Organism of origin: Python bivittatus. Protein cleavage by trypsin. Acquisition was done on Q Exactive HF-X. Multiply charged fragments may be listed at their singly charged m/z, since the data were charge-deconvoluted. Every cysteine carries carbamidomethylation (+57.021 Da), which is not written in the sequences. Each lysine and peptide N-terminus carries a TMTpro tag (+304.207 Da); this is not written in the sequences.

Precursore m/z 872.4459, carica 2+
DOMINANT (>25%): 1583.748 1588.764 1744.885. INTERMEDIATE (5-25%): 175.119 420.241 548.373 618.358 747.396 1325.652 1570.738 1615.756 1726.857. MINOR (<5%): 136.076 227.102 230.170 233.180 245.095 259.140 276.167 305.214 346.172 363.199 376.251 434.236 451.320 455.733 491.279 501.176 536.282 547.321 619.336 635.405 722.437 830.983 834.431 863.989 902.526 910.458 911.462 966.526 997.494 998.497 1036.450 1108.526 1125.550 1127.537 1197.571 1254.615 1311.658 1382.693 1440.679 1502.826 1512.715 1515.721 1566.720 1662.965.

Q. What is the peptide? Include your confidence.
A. DAQQYSEALASTR (0.99)

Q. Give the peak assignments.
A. 420.241 -> b1, 747.396 -> b4, 175.119 -> y1, 618.358 -> y6, 1197.571 -> b8, 619.336 -> b3, 1108.526 -> b7-H2O, 1125.550 -> y10, 834.431 -> y8, 491.279 -> b2, 305.214 -> cleaved tag, 434.236 -> y4, 997.494 -> b6, 547.321 -> y5, 259.140 -> y2-NH3, 136.076 -> imm(Y), 363.199 -> y3, 910.458 -> b5, 346.172 -> y3-NH3, 276.167 -> y2

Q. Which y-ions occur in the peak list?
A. y1, y2, y3, y4, y5, y6, y8 and y10.

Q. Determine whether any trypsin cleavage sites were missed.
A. There are none.

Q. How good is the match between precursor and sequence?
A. The m/z should be 872.4453 in theory, so the error is +0.7 ppm.